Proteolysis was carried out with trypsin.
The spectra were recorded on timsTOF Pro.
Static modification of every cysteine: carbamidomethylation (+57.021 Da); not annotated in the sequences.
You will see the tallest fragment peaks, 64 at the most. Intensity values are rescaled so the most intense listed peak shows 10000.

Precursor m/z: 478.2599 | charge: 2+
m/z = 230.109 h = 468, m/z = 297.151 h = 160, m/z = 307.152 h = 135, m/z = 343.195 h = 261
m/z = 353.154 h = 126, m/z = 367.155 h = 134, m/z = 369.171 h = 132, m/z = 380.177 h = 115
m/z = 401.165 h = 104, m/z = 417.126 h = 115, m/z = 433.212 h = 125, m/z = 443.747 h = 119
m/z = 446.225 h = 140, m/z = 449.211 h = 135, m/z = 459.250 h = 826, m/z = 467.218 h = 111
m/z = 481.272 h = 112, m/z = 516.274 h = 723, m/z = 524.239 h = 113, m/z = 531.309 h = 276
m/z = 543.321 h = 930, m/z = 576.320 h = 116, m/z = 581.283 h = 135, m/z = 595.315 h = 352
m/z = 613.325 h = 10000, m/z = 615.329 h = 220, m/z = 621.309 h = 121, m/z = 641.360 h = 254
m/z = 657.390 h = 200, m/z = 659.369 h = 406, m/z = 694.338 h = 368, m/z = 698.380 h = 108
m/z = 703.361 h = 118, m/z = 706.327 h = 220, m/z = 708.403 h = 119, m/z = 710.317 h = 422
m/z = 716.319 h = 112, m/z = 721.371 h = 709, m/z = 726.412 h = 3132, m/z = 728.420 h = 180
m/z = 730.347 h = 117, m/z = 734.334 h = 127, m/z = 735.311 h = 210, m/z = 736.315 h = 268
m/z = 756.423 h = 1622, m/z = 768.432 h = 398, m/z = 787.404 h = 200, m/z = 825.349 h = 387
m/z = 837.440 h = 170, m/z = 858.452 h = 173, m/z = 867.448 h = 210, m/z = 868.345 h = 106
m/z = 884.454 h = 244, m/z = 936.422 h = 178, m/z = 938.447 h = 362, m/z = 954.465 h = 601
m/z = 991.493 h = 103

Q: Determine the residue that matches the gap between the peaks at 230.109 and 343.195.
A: Gap: 113.086 | Match: leucine or isoleucine (L/I) | Residue mass: 113.084

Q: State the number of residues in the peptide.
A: The peptide has 9 residues.

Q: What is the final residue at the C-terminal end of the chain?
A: K, that is, lysine.

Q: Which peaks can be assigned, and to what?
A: y4 (459.250) | y5 (516.274) | y6 (613.325) | y7 (726.412) | b2 (230.109) | b3 (343.195) | y6-H2O (595.315) | y7-H2O (708.403) | y8-NH3 (837.440) | b6-H2O (576.320) | int PGPQS (467.218)

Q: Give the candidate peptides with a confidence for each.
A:
#1 TQIPGPQSK, probability 0.99

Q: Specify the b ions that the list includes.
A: b2 and b3.

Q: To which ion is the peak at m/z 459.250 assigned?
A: Peak at m/z 459.250, assigned y4: the last 4 residues (PQSK), charge 1+.

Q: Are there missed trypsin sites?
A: Missed cleavages: none.

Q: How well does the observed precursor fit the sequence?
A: Calculated m/z 478.2640 implies an error of -8.6 ppm.